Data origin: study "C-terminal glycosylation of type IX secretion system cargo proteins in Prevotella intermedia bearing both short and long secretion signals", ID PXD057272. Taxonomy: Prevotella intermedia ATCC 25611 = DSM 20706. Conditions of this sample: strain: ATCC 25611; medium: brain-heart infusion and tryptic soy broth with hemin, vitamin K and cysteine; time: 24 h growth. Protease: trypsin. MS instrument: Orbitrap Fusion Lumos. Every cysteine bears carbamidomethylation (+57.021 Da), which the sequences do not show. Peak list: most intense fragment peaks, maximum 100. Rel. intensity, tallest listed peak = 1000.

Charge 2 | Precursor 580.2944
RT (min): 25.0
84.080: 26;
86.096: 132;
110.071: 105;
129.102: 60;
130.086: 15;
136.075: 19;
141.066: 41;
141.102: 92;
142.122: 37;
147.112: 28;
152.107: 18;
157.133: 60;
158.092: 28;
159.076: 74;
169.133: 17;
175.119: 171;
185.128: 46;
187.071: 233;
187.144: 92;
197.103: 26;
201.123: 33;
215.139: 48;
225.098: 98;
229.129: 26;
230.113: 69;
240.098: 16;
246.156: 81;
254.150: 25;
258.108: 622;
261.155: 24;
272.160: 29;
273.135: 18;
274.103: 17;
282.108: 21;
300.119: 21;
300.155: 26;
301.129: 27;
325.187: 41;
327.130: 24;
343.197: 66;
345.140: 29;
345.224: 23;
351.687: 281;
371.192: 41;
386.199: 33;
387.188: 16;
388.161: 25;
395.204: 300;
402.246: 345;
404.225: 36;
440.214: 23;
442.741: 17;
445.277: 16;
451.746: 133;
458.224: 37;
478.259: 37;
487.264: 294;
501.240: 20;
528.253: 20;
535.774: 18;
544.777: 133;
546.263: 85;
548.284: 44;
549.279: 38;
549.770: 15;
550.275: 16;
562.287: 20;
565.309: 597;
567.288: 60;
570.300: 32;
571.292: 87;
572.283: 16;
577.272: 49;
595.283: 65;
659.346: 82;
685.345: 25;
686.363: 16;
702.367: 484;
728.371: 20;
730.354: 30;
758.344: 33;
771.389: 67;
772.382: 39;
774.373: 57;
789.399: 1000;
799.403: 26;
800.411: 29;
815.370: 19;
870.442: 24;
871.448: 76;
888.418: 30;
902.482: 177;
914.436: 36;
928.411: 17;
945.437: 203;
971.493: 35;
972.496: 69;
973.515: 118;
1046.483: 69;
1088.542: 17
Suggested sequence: ADALSHYGVAR, 99%
Calculated monoisotopic mass: 1158.5782 Da | Precursor mass error: -3.4 ppm | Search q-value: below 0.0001 | Observed mass: 1158.574 Da
Peak assignments: 86.096 imm(L/I), 110.071 imm(H), 136.075 imm(Y), 157.133 int(AL-CO), 158.092 y1-NH3, 159.076 a2, 175.119 y1, 185.128 int(AL), 187.071 b2, 197.103 int(SH-CO), 201.123 int(LS), 225.098 int(SH), 229.129 y2-NH3, 230.113 a3, 240.098 b3-H2O, 246.156 y2, 254.150 int(ALS-H2O), 258.108 b3, 272.160 int(ALS), 273.135 int(HY-CO), 300.155 int(DAL), 301.129 int(HY), 343.197 a4, 345.224 y3, 351.687 y6++, 371.192 b4, 386.199 y7-H2O++, 387.188 int(DALS), 388.161 int(SHY), 395.204 y7++, 402.246 y4, 440.214 b5-H2O, 442.741 y8-H2O++, 451.746 y8++, 458.224 b5, 478.259 y9-H2O++, 487.264 y9++, 535.774 y10-H2O++, 544.777 y10++, 548.284 y5-NH3, 565.309 y5, 567.288 a6, 571.292 parent-H2O++, 577.272 b6-H2O, 595.283 b6, 685.345 y6-NH3, 702.367 y6, 730.354 a7, 758.344 b7, 771.389 y7-H2O, 789.399 y7, 815.370 b8, 902.482 y8, 914.436 b9, 973.515 y9, 1088.542 y10